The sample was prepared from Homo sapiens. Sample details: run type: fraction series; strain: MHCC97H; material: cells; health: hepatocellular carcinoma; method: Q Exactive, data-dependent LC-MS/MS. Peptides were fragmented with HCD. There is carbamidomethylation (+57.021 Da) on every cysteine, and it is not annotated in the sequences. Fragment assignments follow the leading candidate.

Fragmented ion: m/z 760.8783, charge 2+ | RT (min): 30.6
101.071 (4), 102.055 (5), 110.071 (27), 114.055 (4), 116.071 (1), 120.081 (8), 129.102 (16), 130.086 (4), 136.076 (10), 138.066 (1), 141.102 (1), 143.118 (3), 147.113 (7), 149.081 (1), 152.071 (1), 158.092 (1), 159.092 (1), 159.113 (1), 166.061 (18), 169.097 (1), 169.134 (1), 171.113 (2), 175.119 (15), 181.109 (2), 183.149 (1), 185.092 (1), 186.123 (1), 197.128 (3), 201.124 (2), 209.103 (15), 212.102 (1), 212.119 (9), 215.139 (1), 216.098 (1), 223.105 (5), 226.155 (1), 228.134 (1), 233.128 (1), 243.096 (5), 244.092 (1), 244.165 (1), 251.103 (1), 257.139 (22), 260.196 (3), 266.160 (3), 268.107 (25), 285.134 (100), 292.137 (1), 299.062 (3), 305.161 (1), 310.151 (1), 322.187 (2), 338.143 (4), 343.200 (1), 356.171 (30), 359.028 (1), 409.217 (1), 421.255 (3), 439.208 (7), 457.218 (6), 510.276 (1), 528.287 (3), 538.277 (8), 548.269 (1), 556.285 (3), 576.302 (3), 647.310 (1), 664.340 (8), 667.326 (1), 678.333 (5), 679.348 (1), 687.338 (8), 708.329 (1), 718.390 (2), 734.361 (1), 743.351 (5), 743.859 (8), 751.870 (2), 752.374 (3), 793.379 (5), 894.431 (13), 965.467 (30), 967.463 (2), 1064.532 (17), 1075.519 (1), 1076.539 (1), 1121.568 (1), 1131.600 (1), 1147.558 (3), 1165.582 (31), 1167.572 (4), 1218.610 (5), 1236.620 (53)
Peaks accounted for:
* 285.134 = b2
* 1236.620 = y11
* 1165.582 = y10
* 965.467 = y8
* 356.171 = b3
* 110.071 = H immonium
* 257.139 = a2
* 1064.532 = y9
* 209.103 = internal HA
* 175.119 = y1
* 894.431 = y7
* 687.338 = y12(2+)
* 538.277 = b5-18
* 664.340 = y5
* 120.081 = F immonium
* 439.208 = b4-18
* 457.218 = b4
* 102.055 = E immonium
* 678.333 = y12-18(2+)
* 1218.610 = y11-18
* 793.379 = y6
* 421.255 = y3
* 752.374 = p-18(2+)+i
* 143.118 = internal VA-28
* 556.285 = b5
* 171.113 = internal VA
* 322.187 = y2
* 181.109 = internal HA-28
* 751.870 = p-18(2+)
* 201.124 = internal TV
* 409.217 = internal HATV
* 158.092 = y1-17
* 647.310 = y5-17
* 244.092 = internal EN
* 343.200 = internal ATVA
* 310.151 = internal HAT
* 216.098 = internal EN-28
* 305.161 = y2-17
Possible sequences:
1) FHATVATENEVFR (99%)
Mods: none
Chemical formula: C68H101N19O21
Source protein: Gamma-interferon-inducible protein 16 (IFI16, Q16666)
Position in protein: 600-612
Species: Homo sapiens
Precursor neutral mass: 1519.742 Da
Residues whose order the peaks leave open: N9-E10